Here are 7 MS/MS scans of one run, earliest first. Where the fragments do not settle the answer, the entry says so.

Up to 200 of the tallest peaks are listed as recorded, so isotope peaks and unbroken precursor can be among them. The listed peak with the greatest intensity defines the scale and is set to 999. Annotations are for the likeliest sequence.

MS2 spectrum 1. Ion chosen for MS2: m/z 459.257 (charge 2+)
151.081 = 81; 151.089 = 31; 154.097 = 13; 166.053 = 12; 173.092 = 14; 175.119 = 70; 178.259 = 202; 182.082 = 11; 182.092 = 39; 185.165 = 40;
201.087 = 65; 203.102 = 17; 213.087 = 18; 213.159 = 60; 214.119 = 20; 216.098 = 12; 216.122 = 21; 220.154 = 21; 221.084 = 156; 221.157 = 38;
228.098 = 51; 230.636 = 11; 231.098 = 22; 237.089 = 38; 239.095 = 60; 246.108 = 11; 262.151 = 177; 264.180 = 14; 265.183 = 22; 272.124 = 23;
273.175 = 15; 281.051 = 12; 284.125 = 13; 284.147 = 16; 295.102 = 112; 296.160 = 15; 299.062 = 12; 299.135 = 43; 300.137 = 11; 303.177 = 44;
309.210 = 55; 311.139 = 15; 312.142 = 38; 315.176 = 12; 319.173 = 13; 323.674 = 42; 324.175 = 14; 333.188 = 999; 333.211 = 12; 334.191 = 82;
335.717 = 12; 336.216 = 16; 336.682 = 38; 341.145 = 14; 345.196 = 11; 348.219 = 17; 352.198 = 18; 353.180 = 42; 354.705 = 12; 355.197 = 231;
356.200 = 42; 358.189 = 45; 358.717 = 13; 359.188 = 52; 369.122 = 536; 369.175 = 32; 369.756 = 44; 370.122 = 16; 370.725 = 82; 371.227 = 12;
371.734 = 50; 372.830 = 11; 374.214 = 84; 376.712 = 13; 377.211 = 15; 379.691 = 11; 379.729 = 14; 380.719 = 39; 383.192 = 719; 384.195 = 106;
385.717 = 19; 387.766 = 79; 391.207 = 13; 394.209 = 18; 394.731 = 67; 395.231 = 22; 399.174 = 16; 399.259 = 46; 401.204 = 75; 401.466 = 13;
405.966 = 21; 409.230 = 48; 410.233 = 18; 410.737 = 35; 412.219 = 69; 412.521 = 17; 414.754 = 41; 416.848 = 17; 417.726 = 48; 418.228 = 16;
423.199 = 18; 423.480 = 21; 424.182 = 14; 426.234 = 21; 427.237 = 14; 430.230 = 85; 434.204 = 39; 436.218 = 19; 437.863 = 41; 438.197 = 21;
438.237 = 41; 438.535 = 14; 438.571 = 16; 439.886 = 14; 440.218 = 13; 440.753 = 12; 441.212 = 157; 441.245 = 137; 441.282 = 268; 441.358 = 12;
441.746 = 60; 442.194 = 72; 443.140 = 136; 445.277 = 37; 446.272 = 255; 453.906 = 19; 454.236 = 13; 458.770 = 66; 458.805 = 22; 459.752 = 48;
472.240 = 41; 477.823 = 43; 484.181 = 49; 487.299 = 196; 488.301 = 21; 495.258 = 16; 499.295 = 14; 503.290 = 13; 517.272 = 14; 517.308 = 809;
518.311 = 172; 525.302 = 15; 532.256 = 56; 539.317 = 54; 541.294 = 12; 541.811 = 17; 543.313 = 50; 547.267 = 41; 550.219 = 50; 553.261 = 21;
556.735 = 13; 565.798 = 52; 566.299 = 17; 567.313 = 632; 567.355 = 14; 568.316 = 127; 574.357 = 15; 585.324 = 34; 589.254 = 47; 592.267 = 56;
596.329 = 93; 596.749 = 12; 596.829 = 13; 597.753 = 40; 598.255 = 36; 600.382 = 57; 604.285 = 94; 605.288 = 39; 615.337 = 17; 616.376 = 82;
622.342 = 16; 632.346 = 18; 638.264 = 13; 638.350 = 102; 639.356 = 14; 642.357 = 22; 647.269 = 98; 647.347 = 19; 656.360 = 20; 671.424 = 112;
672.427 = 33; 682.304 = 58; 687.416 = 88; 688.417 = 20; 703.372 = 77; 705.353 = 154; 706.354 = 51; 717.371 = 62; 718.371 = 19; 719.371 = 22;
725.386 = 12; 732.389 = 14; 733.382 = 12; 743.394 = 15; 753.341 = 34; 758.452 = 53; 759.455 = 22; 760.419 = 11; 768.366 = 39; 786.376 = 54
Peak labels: 175.119: y1, 262.151: y2, 333.188: y3, 446.272: y4, 517.308: y5, 616.376: y6, 687.416: y7, 394.731: y8^2, 231.098: b2, 401.204: b4, 472.240: b5, 585.324: b6, 656.360: b7, 743.394: b8, 315.176: y3-H2O, 499.295: y5-H2O, 213.087: b2-H2O, 284.125: b3-H2O, 383.192: b4-H2O, 567.313: b6-H2O, 638.350: b7-H2O, 725.386: b8-H2O, 203.102: a2, 173.092: internal TA, 334.191: y3 13C, 384.195: b4-H2O 13C, 395.231: y8^2 13C, 518.311: y5 13C, 568.316: b6-H2O 13C, 639.356: b7-H2O 13C, 688.417: y7 13C
Proposed peptide: ETAVAIASR
P(correct): 99%
Protein: Calcium-transporting ATPase type 2C member 1 (ATP2C1, P98194)

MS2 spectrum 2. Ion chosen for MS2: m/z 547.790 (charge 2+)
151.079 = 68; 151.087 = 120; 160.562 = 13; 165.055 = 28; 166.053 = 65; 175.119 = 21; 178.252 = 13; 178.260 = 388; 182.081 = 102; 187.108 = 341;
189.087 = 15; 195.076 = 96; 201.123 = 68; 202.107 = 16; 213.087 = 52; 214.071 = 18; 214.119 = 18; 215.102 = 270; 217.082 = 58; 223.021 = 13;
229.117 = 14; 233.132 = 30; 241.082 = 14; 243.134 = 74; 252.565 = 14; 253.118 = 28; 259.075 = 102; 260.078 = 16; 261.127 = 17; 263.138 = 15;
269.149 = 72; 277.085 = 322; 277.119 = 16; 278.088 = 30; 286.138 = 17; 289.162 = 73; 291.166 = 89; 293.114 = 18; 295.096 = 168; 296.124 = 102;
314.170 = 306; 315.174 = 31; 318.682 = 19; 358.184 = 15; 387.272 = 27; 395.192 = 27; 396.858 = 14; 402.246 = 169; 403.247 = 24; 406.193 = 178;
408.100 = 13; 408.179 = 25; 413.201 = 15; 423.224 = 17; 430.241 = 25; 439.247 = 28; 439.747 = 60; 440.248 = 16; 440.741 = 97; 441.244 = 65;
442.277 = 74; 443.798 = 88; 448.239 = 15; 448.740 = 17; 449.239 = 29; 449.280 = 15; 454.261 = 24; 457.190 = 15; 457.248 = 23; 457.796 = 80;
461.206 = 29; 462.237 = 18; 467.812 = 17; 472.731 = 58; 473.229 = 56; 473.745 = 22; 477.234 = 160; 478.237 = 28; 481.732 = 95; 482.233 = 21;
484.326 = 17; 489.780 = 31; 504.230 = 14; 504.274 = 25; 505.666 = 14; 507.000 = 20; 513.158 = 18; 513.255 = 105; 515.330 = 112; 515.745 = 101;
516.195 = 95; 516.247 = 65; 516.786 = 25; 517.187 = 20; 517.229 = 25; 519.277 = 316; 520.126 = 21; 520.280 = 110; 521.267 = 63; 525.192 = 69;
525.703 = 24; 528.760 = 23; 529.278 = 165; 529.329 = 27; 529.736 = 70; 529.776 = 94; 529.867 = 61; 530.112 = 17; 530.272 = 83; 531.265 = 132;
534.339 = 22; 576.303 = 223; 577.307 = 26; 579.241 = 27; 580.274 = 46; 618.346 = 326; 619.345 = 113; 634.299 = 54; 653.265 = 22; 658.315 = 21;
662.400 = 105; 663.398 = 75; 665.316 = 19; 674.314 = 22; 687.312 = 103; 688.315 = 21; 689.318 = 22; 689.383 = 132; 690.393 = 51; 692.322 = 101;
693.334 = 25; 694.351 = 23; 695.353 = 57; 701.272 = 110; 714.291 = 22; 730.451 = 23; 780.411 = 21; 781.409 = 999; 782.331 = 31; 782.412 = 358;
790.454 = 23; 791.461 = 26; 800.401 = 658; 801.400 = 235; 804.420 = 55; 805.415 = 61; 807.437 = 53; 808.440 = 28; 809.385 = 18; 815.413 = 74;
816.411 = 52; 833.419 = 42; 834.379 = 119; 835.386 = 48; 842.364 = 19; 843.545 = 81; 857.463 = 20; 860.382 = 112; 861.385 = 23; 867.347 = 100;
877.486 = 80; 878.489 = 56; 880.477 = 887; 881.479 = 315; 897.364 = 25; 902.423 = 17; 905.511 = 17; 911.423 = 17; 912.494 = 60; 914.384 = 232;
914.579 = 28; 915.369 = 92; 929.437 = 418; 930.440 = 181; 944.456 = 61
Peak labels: 291.166: y3, 406.193: y4, 519.277: y5, 618.346: y6, 781.409: y7, 880.477: y8, 440.741: y8^2, 215.102: b2, 314.170: b3, 477.234: b4, 576.303: b5, 689.383: b6, 804.420: b7, 187.108: a2, 449.239: a4, 315.174: b3 13C, 441.244: y8^2 13C, 478.237: b4 13C, 520.280: y5 13C, 577.307: b5 13C, 619.345: y6 13C, 690.393: b6 13C, 782.412: y7 13C, 881.479: y8 13C
Proposed peptide: DVVYVIDSGK
P(correct): 99%
Protein: Putative ATP-dependent RNA helicase DHX57 (DHX57, Q6P158)

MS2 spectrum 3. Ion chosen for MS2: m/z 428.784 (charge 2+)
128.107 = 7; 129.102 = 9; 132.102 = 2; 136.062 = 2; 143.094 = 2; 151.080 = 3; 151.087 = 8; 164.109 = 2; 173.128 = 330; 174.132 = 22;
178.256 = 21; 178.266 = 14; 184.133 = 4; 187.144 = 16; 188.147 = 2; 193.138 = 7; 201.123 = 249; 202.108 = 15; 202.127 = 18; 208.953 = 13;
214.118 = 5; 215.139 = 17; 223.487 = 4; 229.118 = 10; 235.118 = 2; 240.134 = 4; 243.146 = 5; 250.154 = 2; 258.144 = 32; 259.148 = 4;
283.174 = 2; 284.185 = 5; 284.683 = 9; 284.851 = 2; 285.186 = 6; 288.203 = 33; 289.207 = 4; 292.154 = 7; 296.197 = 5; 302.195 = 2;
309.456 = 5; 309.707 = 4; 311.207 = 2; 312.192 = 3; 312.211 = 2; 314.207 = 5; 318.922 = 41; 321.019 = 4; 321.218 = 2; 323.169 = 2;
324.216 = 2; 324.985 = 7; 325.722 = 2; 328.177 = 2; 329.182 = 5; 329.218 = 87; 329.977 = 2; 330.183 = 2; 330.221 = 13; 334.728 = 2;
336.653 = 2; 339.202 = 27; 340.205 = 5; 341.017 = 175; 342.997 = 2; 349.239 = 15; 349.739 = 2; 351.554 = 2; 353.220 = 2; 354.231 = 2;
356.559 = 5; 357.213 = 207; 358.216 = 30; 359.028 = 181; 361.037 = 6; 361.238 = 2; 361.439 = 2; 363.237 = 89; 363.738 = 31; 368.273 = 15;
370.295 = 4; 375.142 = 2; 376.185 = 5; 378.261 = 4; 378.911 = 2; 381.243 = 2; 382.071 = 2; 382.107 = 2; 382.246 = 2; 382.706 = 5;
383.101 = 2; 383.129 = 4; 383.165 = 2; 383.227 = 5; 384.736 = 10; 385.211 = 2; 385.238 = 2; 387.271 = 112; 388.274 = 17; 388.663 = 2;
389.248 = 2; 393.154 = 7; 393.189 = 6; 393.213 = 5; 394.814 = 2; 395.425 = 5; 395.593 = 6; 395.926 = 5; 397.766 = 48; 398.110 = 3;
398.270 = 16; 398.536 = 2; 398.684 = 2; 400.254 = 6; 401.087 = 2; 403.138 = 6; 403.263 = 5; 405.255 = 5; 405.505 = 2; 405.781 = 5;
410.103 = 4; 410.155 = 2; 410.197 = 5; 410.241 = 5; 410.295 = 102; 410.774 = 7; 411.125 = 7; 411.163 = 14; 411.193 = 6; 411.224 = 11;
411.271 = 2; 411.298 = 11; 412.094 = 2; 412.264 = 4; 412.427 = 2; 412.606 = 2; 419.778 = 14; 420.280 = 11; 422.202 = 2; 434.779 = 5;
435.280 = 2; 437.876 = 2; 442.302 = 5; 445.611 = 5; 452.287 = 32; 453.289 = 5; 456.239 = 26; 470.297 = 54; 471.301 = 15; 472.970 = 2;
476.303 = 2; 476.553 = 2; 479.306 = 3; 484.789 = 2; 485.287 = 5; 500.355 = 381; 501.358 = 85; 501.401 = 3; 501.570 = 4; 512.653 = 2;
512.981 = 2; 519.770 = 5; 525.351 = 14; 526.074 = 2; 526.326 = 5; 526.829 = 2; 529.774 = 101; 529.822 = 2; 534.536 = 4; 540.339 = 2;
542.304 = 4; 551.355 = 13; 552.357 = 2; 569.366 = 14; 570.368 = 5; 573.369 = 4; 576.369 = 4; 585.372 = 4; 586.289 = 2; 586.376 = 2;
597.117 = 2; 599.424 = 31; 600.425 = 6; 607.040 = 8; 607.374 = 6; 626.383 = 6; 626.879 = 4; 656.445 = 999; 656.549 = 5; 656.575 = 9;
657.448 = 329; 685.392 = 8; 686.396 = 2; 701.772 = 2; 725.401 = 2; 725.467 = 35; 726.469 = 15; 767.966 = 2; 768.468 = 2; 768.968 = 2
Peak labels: 132.102: y1, 288.203: y2, 387.271: y3, 500.355: y4, 599.424: y5, 656.445: y6, 378.261: y7^2, 201.123: b2, 258.144: b3, 357.213: b4, 470.297: b5, 569.366: b6, 725.467: b7, 363.237: b7^2, 240.134: b3-H2O, 339.202: b4-H2O, 452.287: b5-H2O, 551.355: b6-H2O, 354.231: b7-H2O^2, 173.128: a2, 329.218: a4, 442.302: a5, 419.778: prec-H2O^2, 174.132: a2 13C, 202.127: b2 13C, 259.148: b3 13C, 289.207: y2 13C, 330.221: a4 13C, 340.205: b4-H2O 13C, 358.216: b4 13C, 363.738: b7^2 13C, 388.274: y3 13C, 420.280: prec-H2O^2 13C, 453.289: b5-H2O 13C, 471.301: b5 13C, 501.358: y4 13C, 552.357: b6-H2O 13C, 570.368: b6 13C, 600.425: y5 13C, 657.448: y6 13C, 726.469: b7 13C
Proposed peptide: TVGVIVRL
P(correct): 99%
Protein: Transcription elongation factor SPT5 (SUPT5H, O00267)

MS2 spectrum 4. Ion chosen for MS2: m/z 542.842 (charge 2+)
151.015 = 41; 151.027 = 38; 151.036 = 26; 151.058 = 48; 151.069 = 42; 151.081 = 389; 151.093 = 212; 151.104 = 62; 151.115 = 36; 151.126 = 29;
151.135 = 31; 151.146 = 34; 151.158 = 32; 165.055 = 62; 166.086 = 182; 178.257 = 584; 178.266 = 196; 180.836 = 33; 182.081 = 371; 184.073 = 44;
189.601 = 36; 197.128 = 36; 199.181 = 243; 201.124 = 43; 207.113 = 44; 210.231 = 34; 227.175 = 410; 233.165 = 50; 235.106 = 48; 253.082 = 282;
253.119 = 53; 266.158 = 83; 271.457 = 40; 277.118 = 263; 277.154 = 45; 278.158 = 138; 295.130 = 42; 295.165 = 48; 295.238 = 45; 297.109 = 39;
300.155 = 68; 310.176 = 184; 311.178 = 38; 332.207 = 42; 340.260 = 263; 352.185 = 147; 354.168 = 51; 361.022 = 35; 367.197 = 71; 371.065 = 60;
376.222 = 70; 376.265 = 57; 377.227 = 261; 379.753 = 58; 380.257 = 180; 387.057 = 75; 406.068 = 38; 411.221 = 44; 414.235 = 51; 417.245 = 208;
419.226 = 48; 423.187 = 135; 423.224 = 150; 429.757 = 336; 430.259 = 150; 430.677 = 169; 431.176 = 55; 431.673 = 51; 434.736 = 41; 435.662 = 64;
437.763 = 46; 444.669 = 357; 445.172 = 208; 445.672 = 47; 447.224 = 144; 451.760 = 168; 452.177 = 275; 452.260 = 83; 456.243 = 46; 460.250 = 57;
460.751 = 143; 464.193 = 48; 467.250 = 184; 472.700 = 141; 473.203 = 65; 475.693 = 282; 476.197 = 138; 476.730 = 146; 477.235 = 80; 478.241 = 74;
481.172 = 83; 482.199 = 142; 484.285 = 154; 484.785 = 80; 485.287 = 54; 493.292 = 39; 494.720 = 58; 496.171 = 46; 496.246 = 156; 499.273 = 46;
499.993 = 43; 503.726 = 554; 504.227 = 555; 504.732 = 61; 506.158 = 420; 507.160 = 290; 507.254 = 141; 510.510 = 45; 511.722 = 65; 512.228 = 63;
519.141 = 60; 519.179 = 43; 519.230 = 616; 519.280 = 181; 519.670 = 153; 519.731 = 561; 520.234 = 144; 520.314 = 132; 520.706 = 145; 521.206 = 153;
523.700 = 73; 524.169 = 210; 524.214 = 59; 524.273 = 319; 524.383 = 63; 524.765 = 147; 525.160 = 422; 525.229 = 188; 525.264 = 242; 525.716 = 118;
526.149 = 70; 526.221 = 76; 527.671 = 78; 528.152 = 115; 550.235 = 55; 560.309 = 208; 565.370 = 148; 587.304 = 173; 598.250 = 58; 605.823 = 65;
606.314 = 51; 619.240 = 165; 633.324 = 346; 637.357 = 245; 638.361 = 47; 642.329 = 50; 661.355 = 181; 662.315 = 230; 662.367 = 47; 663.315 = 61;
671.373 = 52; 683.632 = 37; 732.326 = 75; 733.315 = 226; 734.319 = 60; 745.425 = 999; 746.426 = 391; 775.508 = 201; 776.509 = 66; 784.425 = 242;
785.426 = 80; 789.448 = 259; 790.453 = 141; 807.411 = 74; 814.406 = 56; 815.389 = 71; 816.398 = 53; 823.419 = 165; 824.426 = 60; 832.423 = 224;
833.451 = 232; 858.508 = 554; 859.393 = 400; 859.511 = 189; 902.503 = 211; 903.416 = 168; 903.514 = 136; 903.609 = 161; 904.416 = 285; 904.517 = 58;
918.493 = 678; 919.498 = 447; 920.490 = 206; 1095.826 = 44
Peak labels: 182.081: y1, 520.314: y4, 745.425: y6, 858.508: y7, 429.757: y7^2, 227.175: b2, 340.260: b3, 565.370: b5, 903.609: b8, 199.181: a2, 430.259: y7^2 13C, 746.426: y6 13C, 859.511: y7 13C
Proposed peptide: LLLQPKIPY
P(correct): 80%

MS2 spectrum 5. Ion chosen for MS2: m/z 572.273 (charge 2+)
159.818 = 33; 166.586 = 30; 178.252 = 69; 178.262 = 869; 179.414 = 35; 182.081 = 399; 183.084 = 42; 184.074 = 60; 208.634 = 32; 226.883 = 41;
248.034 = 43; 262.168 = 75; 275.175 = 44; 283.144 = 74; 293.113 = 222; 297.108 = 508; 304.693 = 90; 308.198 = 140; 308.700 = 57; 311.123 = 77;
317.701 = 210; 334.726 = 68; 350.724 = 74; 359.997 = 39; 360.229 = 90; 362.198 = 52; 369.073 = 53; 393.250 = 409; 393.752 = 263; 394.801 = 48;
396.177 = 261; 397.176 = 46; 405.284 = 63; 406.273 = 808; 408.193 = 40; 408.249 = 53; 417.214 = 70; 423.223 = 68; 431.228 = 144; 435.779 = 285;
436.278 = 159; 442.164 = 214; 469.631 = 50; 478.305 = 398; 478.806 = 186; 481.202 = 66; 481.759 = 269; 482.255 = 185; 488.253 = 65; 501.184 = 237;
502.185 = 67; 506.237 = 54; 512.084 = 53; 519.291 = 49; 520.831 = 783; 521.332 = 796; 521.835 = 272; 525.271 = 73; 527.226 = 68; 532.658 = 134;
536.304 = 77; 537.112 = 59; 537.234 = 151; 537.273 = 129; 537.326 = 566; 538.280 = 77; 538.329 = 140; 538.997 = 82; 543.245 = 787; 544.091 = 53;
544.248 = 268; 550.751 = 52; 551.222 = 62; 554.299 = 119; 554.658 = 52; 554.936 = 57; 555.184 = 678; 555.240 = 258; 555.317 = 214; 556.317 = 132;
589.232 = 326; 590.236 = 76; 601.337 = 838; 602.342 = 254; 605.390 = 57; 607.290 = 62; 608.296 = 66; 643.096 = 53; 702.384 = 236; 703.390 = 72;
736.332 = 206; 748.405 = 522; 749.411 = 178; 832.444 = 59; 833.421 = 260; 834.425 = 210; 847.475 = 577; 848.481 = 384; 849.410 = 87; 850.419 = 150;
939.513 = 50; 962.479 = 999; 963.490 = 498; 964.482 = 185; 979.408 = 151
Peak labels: 182.081: y1, 311.123: y2, 442.164: y3, 589.232: y4, 555.317: b5, 702.384: b6, 833.421: b7, 293.113: y2-H2O, 183.084: y1 13C, 556.317: b5 13C, 590.236: y4 13C, 703.390: b6 13C, 834.425: b7 13C
Proposed peptide: QIVDVFMEY
P(correct): 98%
Protein: Clathrin heavy chain 1 (CLTC, Q00610)

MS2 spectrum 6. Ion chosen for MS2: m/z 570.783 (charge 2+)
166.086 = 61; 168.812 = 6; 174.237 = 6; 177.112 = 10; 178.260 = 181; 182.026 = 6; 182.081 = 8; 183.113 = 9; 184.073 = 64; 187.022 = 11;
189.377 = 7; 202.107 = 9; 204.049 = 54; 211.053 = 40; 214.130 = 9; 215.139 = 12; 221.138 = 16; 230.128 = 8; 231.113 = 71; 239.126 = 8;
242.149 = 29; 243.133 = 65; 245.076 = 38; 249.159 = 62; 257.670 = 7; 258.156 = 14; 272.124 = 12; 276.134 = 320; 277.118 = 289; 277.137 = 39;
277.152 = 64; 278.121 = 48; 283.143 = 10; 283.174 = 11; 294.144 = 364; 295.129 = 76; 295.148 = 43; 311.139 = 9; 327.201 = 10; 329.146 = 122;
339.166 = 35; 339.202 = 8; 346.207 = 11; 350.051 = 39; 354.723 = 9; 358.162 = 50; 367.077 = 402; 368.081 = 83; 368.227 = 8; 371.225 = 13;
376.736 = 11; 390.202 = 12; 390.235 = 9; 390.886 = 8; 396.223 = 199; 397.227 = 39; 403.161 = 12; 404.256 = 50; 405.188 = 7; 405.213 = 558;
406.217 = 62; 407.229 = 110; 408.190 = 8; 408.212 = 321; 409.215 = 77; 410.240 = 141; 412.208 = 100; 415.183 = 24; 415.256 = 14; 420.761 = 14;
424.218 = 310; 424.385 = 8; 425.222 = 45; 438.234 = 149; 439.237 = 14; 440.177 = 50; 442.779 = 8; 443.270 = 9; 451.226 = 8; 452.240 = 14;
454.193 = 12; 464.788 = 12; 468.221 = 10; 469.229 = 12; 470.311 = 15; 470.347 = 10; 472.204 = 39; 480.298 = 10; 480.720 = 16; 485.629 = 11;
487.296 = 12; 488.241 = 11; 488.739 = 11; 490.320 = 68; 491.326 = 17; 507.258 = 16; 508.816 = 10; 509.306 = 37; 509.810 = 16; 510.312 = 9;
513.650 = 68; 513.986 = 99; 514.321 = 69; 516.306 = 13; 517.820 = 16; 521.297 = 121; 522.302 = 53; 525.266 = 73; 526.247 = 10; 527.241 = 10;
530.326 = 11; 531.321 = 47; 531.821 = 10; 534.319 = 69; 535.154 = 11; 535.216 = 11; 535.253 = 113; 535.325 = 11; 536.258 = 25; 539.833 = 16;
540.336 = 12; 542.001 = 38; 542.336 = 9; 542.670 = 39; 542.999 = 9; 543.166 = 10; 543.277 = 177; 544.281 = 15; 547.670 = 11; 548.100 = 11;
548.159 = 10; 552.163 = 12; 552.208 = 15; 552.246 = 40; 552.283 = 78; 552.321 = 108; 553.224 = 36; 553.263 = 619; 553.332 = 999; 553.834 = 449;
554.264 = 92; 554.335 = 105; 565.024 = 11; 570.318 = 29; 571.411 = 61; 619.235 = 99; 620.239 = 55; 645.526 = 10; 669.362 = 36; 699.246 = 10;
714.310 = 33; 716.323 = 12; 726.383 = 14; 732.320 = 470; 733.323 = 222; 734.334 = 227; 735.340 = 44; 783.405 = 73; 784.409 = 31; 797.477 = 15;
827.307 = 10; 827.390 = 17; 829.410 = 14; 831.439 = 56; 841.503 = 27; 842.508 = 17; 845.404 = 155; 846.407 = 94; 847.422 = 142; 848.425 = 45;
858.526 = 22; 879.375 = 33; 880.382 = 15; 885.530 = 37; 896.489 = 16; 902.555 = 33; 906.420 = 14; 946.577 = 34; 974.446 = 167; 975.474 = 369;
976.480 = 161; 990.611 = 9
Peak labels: 166.086: y1, 294.144: y2, 407.229: y3, 669.362: y5, 726.383: y6, 783.405: y7, 896.489: y8, 245.076: b2, 358.162: b3, 415.183: b4, 472.204: b5, 734.334: b7, 847.422: b8, 975.474: b9, 276.134: y2-H2O, 277.118: y2-NH3, 390.202: y3-NH3, 552.283: y4-H2O, 454.193: b5-H2O, 553.263: b6-H2O, 716.323: b7-H2O, 829.410: b8-H2O, 327.201: internal LGGV, 405.213: internal YLQ, 277.137: y2-H2O 13C, 278.121: y2-NH3 13C, 295.148: y2 13C, 406.217: internal YLQ 13C, 554.264: b6-H2O 13C, 735.340: b7 13C, 784.409: y7 13C, 848.425: b8 13C, 976.480: b9 13C
Proposed peptide: DELGGVYLQF
P(correct): 99%
Protein: Dolichyl-diphosphooligosaccharide--protein glycosyltransferase subunit 2 (RPN2, P04844)

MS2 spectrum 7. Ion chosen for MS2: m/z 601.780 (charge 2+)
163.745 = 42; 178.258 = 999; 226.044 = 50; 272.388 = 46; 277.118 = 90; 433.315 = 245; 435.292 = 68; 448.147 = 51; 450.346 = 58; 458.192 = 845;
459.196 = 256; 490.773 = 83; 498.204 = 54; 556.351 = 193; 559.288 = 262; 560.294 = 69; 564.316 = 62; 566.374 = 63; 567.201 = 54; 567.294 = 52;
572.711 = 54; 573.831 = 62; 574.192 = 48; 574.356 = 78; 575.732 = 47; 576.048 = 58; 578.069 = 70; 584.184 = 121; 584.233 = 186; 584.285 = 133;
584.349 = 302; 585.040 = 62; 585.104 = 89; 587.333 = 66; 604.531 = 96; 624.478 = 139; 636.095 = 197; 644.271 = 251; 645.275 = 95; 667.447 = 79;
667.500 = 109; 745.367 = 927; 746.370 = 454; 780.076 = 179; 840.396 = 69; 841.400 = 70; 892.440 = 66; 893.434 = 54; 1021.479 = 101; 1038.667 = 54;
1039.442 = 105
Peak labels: 458.192: y3, 644.271: y4, 840.396: y6, 559.288: b5, 745.367: b6, 892.440: b7, 1021.479: b8, 459.196: y3 13C, 560.294: b5 13C, 645.275: y4 13C, 746.370: b6 13C, 841.400: y6 13C
Proposed peptide: NTFPVWFEY
P(correct): 99%
Protein: BTB/POZ domain-containing protein 3 (BTBD3, Q9Y2F9)

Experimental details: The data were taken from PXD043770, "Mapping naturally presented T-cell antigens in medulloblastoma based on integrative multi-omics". The sample comes from Homo sapiens. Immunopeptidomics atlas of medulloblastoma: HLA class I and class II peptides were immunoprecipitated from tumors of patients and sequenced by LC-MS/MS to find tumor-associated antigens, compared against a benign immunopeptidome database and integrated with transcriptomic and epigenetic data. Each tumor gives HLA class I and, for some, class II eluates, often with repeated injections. Tissue lysed in CHAPS buffer; HLA-I (W6/32) and HLA-II (Tü39/L243) immunoaffinity purification, TFA elution, ultrafiltration; some ZipTip C18 desalted, others direct injection; label-free DDA on Orbitrap Fusion Lumos. The sample: material: brain tumor tissue; clinical group: medulloblastoma; extract: HLA class I immunoprecipitation (W6/32). Note that the peptides were measured with no protease digestion. Fragmentation: CID; instrument: Orbitrap Fusion Lumos.